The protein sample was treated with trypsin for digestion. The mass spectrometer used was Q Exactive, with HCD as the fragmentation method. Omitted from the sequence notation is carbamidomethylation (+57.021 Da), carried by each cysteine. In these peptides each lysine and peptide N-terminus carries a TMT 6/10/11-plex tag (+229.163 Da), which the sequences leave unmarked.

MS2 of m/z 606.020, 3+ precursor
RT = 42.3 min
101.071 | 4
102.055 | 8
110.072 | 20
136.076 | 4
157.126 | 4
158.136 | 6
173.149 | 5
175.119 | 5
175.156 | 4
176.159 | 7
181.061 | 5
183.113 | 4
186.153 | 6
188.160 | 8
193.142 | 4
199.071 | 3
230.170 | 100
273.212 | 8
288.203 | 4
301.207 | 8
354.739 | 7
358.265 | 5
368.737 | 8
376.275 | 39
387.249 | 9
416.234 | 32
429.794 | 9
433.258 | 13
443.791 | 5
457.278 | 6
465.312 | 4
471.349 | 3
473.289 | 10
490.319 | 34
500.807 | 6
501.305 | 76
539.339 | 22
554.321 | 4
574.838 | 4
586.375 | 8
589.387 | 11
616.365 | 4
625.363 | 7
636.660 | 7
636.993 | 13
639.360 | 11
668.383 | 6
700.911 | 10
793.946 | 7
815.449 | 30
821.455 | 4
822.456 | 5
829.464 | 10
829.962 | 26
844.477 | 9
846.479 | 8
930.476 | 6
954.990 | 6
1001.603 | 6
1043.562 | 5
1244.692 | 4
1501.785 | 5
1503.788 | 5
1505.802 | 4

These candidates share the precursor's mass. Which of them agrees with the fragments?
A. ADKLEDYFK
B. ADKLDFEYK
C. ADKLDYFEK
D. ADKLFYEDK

B.

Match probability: 99%
Explained peaks: {"102.055": "immonium E", "136.076": "immonium Y", "230.170": "intact tag", "273.212": "a1", "301.207": "b1", "358.265": "y1-H2O", "376.275": "y1", "387.249": "b3++", "416.234": "b2", "443.791": "b4++", "501.305": "b5++", "539.339": "y2", "574.838": "b6++", "586.375": "DKL internal", "639.360": "b7++", "668.383": "y3", "700.911": "y7++", "815.449": "y4", "930.476": "y5", "1001.603": "b5", "1043.562": "y6"}